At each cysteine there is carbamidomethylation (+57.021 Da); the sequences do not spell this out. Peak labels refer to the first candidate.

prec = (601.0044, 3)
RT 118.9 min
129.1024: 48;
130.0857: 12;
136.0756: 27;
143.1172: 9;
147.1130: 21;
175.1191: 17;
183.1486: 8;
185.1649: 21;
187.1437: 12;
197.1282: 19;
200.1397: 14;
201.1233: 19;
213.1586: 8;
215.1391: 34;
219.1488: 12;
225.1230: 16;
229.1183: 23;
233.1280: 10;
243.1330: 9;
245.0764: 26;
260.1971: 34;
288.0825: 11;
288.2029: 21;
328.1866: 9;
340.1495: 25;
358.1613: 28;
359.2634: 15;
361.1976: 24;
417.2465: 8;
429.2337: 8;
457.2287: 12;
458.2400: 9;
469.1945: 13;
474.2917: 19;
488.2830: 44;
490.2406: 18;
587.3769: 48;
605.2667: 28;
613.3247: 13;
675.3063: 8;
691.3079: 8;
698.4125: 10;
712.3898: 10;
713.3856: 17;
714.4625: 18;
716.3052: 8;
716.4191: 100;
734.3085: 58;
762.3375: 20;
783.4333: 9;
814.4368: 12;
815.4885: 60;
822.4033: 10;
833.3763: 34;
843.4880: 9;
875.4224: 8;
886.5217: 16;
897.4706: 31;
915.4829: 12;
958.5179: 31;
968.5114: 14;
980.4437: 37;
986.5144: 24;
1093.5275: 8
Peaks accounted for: y1-H2O at 129.1024, y1-NH3 at 130.0857, y1 at 147.1130, b2 at 200.1397, y2 at 260.1971, internal N[Deamidated]GD at 288.0825, internal LDV at 328.1866, internal ELD-H2O at 340.1495, internal ELD at 358.1613, y3 at 359.2634, internal VELD at 457.2287, b9++ at 458.2400, y4 at 474.2917, y5 at 587.3769, y6-H2O at 698.4125, y6 at 716.4191, b8 at 814.4368, y7 at 815.4885, y8 at 886.5217, b9-H2O at 897.4706, b9 at 915.4829, a10 at 958.5179, b10-H2O at 968.5114, b10 at 986.5144
Possible sequences:
1) AKLTLN[Deamidated]GDTAVELDVLK (prob. 90%)
Modified residues: deamidation on N6
Precursor mass error: +1.8 ppm
Explained intensity: 46%
Protein match: Citrate synthase (gltA, P0ABH7)
Residues: 6-22
Protein's organism: Escherichia coli
Order not fixed by the main ion series: A1-K2, L3-D8

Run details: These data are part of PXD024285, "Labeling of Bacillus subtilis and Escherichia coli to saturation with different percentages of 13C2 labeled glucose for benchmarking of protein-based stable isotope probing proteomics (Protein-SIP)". Organisms in this study: Escherichia coli and Bacillus subtilis subsp. subtilis 6051-HGW. Experimental condition: strain: K12; material: cells; medium: M9 minimal medium with glucose; treatment: glucose-2-13C labeling; dose: 0% 13C2 glucose (natural abundance). Digested with trypsin. Spectra from Q Exactive Plus, fragmentation method HCD.